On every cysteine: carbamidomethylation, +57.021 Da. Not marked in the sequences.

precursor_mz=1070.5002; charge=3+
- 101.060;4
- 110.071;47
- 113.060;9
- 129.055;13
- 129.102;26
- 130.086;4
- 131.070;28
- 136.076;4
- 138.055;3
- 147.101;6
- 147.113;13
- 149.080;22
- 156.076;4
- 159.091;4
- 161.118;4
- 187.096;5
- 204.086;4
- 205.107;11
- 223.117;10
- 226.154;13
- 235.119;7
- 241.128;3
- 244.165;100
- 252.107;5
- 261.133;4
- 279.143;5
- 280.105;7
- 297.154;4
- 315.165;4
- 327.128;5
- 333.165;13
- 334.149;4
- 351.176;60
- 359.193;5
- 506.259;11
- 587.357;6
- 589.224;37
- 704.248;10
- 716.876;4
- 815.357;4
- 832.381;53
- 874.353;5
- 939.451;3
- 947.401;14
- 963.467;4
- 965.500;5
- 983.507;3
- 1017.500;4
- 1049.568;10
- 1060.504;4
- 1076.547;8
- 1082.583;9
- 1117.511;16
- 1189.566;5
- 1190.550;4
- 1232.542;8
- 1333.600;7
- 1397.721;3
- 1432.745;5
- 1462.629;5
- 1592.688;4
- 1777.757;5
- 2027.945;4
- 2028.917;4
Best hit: VNHPGSKDQLKEVWEETDGLDPNDFDPK, probability 0.99
Chemical formula: C140H209N37O50 | Theoretical neutral mass: 3208.4949 Da | Precursor error: -5.0 ppm | Intensity explained: 69% | Source protein: Nucleobindin-2 (NUCB2, P80303) | Protein's organism: Homo sapiens | Measured neutral mass: 3208.479 Da
Annotation:
147.11: y1
244.17: y2
359.19: y3
506.26: y4
832.38: y7
947.40: y8
1060.50: y9
1117.51: y10
1232.54: y11
1333.60: y12
1462.63: y13
1777.76: y15
351.18: b3
963.47: b9
1076.55: b10
1432.75: b13
716.88: b13++
1189.57: b21++
129.10: y1-H2O
130.09: y1-NH3
226.15: y2-H2O
815.36: y7-NH3
333.17: b3-H2O
334.15: b3-NH3
235.12: int HP
252.11: int NH
327.13: int DPN
589.22: int PNDFD
110.07: immonium H
159.09: immonium W

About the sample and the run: Source organism: Homo sapiens. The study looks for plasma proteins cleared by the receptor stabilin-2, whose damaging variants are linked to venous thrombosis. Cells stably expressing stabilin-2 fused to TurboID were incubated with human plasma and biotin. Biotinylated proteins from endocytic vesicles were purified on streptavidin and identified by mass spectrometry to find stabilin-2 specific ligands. Recorded for this sample: material: cultured cells incubated with human plasma; treatment: human plasma and biotin (TurboID proximity labeling); extract: streptavidin pull-down of biotinylated proteins. Enzyme used for proteolysis: trypsin. MS/MS on Q Exactive, fragmentation by HCD.